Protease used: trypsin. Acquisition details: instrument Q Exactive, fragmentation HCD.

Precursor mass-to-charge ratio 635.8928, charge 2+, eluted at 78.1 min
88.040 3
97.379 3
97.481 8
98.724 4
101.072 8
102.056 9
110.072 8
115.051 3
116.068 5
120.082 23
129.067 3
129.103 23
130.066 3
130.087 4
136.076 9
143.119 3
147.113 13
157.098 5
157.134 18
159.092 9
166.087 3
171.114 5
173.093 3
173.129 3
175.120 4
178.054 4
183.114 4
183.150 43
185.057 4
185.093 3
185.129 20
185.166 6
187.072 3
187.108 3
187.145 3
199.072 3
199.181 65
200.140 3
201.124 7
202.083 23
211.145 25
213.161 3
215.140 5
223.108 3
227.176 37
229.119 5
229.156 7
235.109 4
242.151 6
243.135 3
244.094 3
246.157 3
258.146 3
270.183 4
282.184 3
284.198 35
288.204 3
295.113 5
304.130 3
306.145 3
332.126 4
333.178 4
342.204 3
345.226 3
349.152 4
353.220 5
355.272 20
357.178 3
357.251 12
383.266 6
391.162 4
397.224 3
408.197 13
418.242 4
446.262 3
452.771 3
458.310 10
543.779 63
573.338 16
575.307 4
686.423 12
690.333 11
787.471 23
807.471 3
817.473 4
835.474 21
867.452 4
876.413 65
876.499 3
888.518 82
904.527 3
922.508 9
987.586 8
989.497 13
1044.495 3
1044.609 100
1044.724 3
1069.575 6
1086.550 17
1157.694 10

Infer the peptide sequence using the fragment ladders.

The precursor is at m/z 635.8928, its charge is 2+, and its neutral mass is 1269.771 Da.

The y-ion series, read from the C-terminus, with a start of 19.018 (water plus a proton):
y2 246.157: +227.139 = a gap consistent with A + R, or L/I + N, or Q + V
y3 345.226: +99.069 = V
y4 458.310: +113.084 = L/I
y5 573.338: +115.028 = D
y6 686.423: +113.085 = L/I
y7 787.471: +101.048 = T
y8 888.518: +101.047 = T
y9 987.586: +99.068 = V
y10 1044.609: +57.023 = G
y11 1157.694: +113.085 = L/I
Difference between MH+ and the last y ion: 113.08 = L/I

b ions, from the N-terminus, starting at a proton (1.007):
b2 227.176: +226.169 = a gap consistent with L/I + L/I
b3 284.198: +57.022 = G
b4 383.266: +99.068 = V

Combined: LLGVTTLDLV[gap 227.139]. These steps give only the mass of each gap. Each L may be isoleucine.

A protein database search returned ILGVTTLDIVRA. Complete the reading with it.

RA weighs 227.138, for the gap of 227.139.
Peptide mass: 1269.766 Da (calculated).

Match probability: 0.99
Explained peaks: y10+ (1044.609), y8+ (888.518), a2+ (199.181), b2+ (227.176), b3+ (284.198), y7+ (787.471), a4+ (355.272), y5+ (573.338), y6+ (686.423), y4+ (458.310), y11+ (1157.694), y9+ (987.586), b4+ (383.266), int(LGV) (270.183), int(GVT) (258.146), y2+ (246.157), int(LDI) (342.204), y3+ (345.226), imm. D (88.040)